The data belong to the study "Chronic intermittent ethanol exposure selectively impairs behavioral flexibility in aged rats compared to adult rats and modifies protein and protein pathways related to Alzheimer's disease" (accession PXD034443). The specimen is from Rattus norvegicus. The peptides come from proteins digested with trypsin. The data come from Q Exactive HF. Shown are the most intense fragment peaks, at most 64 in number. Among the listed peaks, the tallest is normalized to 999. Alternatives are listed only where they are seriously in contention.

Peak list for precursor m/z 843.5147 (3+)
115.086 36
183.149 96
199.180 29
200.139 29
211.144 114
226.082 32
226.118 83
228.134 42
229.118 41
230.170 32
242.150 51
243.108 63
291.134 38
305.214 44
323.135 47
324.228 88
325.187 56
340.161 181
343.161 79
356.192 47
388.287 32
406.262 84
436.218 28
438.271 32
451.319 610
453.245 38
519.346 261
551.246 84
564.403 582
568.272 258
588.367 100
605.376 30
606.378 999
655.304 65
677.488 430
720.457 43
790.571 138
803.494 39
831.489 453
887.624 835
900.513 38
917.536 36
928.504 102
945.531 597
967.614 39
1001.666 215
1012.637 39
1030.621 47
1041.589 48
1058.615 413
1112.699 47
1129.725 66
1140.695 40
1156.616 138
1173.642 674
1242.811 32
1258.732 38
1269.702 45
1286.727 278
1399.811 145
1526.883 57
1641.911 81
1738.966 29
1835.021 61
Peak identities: 183.149 int PL-CO | 200.139 int NI-CO | 211.144 int PL | 226.118 int PQ | 228.134 int NI | 229.118 int ID | 242.150 int LQ | 243.108 int QN | 305.214 whole tag | 324.228 int PLL | 325.187 int NPL | 340.161 int PQN | 343.161 int NID | 356.192 int QNI | 406.262 b1 | 438.271 int NPLL | 451.319 y1 | 453.245 int PQNI | 519.346 b2 | 564.403 y2 | 568.272 int PQNID | 588.367 b3-H2O | 606.378 b3 | 677.488 y3 | 790.571 y4 | 803.494 a5 | 831.489 b5 | 887.624 y5 | 917.536 a6 | 928.504 b6-NH3 | 945.531 b6 | 1001.666 y6 | 1030.621 a7 | 1041.589 b7-NH3 | 1058.615 b7 | 1112.699 y7-NH3 | 1129.725 y7 | 1156.616 b8-NH3 | 1173.642 b8 | 1242.811 y8 | 1258.732 a9 | 1269.702 b9-NH3 | 1286.727 b9 | 1399.811 b10 | 1641.911 b12 | 1738.966 b13 | 1835.021 b14-NH3
Possible identities:
1. [TMTpro]-TISPQNIDILQNPLLIK[TMTpro], 0.99
Mods: a TMTpro tag on the N-terminus and a TMTpro tag on K17
Precursor error: -0.5 ppm
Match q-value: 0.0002
Measured neutral mass: 2527.522 Da
Residues whose order the peaks leave open: P4-Q5